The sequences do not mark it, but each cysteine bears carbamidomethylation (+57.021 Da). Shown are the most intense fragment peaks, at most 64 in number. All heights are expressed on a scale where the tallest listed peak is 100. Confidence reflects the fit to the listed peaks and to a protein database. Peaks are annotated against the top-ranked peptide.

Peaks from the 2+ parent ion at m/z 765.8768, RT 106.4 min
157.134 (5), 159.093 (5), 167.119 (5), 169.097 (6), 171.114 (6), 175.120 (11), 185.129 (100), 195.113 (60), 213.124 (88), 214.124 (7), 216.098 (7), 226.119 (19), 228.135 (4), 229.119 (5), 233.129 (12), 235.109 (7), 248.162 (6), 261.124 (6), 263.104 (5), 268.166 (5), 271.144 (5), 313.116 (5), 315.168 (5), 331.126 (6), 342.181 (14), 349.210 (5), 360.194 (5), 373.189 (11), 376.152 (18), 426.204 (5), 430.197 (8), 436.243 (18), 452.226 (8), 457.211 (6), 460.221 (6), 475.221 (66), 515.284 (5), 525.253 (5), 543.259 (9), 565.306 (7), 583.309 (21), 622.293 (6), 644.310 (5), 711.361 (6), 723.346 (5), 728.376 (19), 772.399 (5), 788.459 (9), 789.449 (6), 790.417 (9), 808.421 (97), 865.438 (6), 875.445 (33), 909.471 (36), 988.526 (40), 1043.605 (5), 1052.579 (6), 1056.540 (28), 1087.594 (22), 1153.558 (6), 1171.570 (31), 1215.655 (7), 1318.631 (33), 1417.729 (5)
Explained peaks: 248.16 is y2 | 349.21 is y3 | 436.24 is y4 | 583.31 is y5 | 808.42 is y7 | 909.47 is y8 | 1056.54 is y9 | 1171.57 is y10 | 1318.63 is y11 | 213.12 is b2 | 360.19 is b3 | 475.22 is b4 | 622.29 is b5 | 723.35 is b6 | 565.31 is y5-H2O | 790.42 is y7-H2O | 1153.56 is y10-H2O | 195.11 is b2-H2O | 342.18 is b3-H2O | 457.21 is b4-H2O | 185.13 is a2 | 226.12 is internal PQ | 235.11 is internal SF | 263.10 is internal FD | 373.19 is internal PQF | 460.22 is internal PQFS
Plausible peptides: {"[Delta:H(2)C(2)]-VSFDFTPQFSTTK": "very likely, 90%"}
PTMs: an acetaldehyde adduct on the N-terminus
Theoretical neutral mass: 1529.7402 Da
Mass error: -0.8 ppm
Bond coverage: 9 of 12
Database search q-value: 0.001
Observed mass: 1529.739 Da
Order taken from the database: V1-S2, P7-Q8, T12-K13

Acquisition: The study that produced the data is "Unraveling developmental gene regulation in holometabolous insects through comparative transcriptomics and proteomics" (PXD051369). The sample comes from Bombyx mori. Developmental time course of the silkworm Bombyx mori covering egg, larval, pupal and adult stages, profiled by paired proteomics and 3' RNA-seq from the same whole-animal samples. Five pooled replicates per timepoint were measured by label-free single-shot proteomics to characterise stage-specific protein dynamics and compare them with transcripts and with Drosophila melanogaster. Conditions of this sample: material: whole animal; time: pupa, day 3 post-pupation; stage: pupa. Digestion: trypsin. Data were collected with HCD fragmentation on Orbitrap Exploris 480.